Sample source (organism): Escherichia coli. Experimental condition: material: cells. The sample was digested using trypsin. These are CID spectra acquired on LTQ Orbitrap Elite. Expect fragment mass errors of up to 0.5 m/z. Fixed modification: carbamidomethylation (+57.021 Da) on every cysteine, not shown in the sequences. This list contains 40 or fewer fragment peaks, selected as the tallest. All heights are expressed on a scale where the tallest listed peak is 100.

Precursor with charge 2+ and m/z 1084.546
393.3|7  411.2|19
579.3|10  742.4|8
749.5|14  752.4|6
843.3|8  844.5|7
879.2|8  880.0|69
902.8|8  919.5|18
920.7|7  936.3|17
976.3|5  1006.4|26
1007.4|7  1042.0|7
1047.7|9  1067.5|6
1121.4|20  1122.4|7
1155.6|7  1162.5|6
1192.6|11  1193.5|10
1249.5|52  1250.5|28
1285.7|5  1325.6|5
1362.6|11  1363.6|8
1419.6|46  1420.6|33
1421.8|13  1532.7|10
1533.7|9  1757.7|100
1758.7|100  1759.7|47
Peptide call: SPLLPQLGLGADYTYSN(-17.03)GYR [medium]
Observed mass: 2167.077 Da
Assigned peaks: 393.3: b4-H2O+ | 411.2: b4+ | 579.3: y5+ | 742.4: y6+ | 749.5: b7+ | 843.3: y7+ | 902.8: b9-NH3+ | 919.5: b9+ | 936.3: y17++ | 976.3: b10+ | 1006.4: y8+ | 1007.4: y8+ M+1 | 1047.7: b11+ | 1121.4: y9+ | 1122.4: y9+ M+1 | 1162.5: b12+ | 1192.6: y10+ | 1193.5: y10+ M+1 | 1249.5: y11+ | 1250.5: y11+ M+1 | 1325.6: b13+ | 1362.6: y12+ | 1363.6: y12+ M+1 | 1419.6: y13+ | 1420.6: y13+ M+1 | 1532.7: y14+ | 1533.7: y14+ M+1 | 1757.7: y16+ | 1758.7: y16+ M+1